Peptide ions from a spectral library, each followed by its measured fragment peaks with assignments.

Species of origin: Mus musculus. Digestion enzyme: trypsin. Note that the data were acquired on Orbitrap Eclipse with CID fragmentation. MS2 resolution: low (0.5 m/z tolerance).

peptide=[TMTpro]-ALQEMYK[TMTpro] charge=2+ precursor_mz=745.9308
305.31	1	?
348.25	2	?
376.37	6	b1
451.42	8	y1
489.47	5	b2
614.40	6	y2
617.38	6	b3
649.03	1	?
713.84	1	?
718.52	2	a4
721.23	5	?
724.08	2	?
724.82	100	?
725.97	2	?
737.34	7	?
864.44	1	?
874.51	7	y4
877.53	7	b5
985.56	3	y5-NH3
1002.60	8	y5
1012.71	1	?
1038.58	1	?
1039.51	1	?
1040.67	10	b6
1115.65	13	y6
1186.53	3	?
1258.61	2	?
1259.77	1	?
1261.74	6	?
1312.80	1	?
1318.77	1	?
1329.78	6	?
1330.78	19	?
1331.72	5	?
1332.69	6	?
1333.67	6	?
1334.73	8	?
1335.77	24	?
1336.75	13	?
Posterior probability: 98%

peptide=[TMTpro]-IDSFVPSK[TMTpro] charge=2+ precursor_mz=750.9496
305.33	3	?
390.44	4	a1
418.46	14	b1
451.34	13	y1
533.49	30	b2
534.40	1	b2 13C
538.29	4	?
548.63	1	?
617.58	3	y3-H2O
620.49	8	b3
634.30	2	?
634.82	2	?
635.58	100	y3
637.08	1	?
693.87	1	?
697.40	3	?
698.38	23	?
713.62	2	?
717.57	1	?
718.94	8	?
719.94	3	?
720.63	3	?
721.69	2	?
724.57	3	?
727.07	2	?
730.18	2	?
734.60	16	y4
735.49	2	y4 13C
736.62	3	?
738.32	3	?
739.60	4	a4
742.03	14	p-H2O²⁺
767.51	21	b4
768.70	2	b4 13C
838.66	4	a5
848.54	3	b5-H2O
865.41	1	?
865.92	1	?
866.64	100	b5
867.64	10	b5 13C
881.59	5	y5
923.61	2	?
950.60	1	?
968.66	28	y6
969.41	3	?
1020.45	2	?
1048.40	3	?
1050.60	5	b7
1083.77	23	y7
1196.71	3	?
1268.74	1	?
1271.72	5	?
1327.74	3	?
1328.66	2	?
1339.75	9	?
1340.79	18	?
1341.75	5	?
1342.86	5	?
1343.79	5	?
1344.75	9	?
1345.83	41	?
1346.76	13	?
1347.88	2	?
1375.14	2	?
Posterior probability: 99%